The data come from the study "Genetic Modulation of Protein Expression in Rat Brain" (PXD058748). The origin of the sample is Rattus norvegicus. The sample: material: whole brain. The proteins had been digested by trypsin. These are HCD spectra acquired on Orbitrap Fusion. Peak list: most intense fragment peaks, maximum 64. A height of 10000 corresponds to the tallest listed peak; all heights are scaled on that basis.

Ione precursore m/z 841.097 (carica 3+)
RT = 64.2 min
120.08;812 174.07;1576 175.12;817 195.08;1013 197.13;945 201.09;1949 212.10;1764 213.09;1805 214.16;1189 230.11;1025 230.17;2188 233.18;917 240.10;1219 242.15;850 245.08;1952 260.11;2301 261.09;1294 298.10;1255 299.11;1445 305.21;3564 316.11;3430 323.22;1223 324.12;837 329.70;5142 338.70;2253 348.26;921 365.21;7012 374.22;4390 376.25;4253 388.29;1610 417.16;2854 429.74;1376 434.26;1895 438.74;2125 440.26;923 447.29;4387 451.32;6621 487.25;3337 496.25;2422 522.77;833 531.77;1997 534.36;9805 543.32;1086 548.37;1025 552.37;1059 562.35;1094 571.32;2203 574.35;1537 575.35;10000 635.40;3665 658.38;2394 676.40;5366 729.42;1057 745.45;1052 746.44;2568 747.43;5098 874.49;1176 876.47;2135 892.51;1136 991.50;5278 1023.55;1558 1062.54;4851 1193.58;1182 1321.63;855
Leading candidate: [+304.2071]-AAQTAEDAMQIM[+15.9949]EQMTK[+304.2071] [60%]; alternatively [+304.2071]-AAQTAEDAMQIMEQM[+15.9949]TK[+304.2071] [25%]
Same sequence; the site is what is uncertain.
Matched peaks for the first candidate:
120.08;812(?) 174.07;1576(?) 175.12;817(?) 195.08;1013(?) 197.13;945(?) 201.09;1949(internal-AE) 212.10;1764(internal-QT-H2O) 213.09;1805(?) 214.16;1189(internal-QI-CO) 230.11;1025(internal-QT) 230.17;2188(?) 233.18;917(?) 240.10;1219(?) 242.15;850(internal-QI) 245.08;1952(internal-ED) 260.11;2301(internal-MQ) 261.09;1294(?) 298.10;1255(internal-AED-H2O) 299.11;1445(?) 305.21;3564(cleaved tag) 316.11;3430(internal-AED) 323.22;1223(?) 324.12;837(?) 329.70;5142(?) 338.70;2253(?) 348.26;921(a1) 365.21;7012(?) 374.22;4390(?) 376.25;4253(b1) 388.29;1610(?) 417.16;2854(internal-TAED) 429.74;1376(?) 434.26;1895(?) 438.74;2125(?) 440.26;923(?) 447.29;4387(b2) 451.32;6621(y1) 487.25;3337(?) 496.25;2422(?) 522.77;833(?) 531.77;1997(?) 534.36;9805(y2-H2O) 543.32;1086(?) 548.37;1025(?) 552.37;1059(y2) 562.35;1094(?) 571.32;2203(?) 574.35;1537(?) 575.35;10000(b3) 635.40;3665(?) 658.38;2394(b4-H2O) 676.40;5366(b4) 729.42;1057(b5-H2O) 745.45;1052(?) 746.44;2568(?) 747.43;5098(b5) 874.49;1176(?) 876.47;2135(b6) 892.51;1136(?) 991.50;5278(b7) 1023.55;1558(y6-CH4SO) 1062.54;4851(b8) 1193.58;1182(b9) 1321.63;855(b10)